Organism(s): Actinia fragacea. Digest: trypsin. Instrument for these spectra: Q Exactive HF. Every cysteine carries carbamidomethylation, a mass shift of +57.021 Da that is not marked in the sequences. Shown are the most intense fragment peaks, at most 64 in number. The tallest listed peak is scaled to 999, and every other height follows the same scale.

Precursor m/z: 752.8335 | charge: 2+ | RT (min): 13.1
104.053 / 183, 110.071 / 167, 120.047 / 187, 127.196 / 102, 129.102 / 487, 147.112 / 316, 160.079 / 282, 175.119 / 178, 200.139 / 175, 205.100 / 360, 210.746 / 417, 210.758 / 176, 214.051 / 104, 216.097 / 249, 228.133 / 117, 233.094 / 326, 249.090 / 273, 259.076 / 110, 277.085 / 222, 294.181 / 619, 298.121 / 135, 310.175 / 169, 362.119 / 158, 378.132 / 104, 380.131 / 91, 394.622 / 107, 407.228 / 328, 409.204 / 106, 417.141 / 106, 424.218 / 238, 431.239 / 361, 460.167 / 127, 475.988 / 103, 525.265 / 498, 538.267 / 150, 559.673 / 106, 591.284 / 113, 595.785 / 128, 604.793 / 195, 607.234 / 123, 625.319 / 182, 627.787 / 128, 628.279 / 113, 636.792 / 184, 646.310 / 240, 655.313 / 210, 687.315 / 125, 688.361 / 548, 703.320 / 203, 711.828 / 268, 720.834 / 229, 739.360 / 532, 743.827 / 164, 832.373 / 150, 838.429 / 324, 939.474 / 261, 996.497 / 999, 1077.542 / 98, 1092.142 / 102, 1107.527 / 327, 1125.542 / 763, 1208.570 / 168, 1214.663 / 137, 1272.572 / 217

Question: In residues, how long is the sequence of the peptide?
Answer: The peptide is 13 residues long.

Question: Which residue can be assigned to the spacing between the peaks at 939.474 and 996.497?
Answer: That is a gap of 57.023, so it matches glycine (G) (residue mass 57.021).

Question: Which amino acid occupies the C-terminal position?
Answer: Residue: lysine (K).

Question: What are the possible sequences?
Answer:
1) MTM(+15.99)EGTVNGHHFK	strong

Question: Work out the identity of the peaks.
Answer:
  147.112 y1
  294.181 y2
  431.239 y3
  625.319 y5
  739.360 y6
  838.429 y7
  939.474 y8
  996.497 y9
  1125.542 y10
  1272.572 y11
  636.792 y11^2
  687.315 y12^2
  233.094 b2
  380.131 b3
  129.102 y1-18
  1107.527 y10-18
  1208.570 y11-64
  604.793 y11-64^2
  627.787 y11-18^2
  628.279 y11-17^2
  655.313 y12-64^2
  362.119 b3-18
  205.100 a2
  720.834 prec-64^2
  743.827 prec-18^2
  249.090 int. TM(+15.99)
  259.076 int. M(+15.99)E-18
  277.085 int. M(+15.99)E
  378.132 int. TM(+15.99)E
  104.053 M immonium
  110.071 H immonium

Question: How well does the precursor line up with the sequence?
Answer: Theory gives m/z 752.8372; the error is then -4.9 ppm.

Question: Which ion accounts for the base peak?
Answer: The peak at m/z 996.497 comes from y9, that is, the last 9 residues (GTVNGHHFK), charge 1+.

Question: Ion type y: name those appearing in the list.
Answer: y1, y2, y3, y5, y6, y7, y8, y9, y10, y11 and y12.

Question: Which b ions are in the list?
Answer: b2 and b3.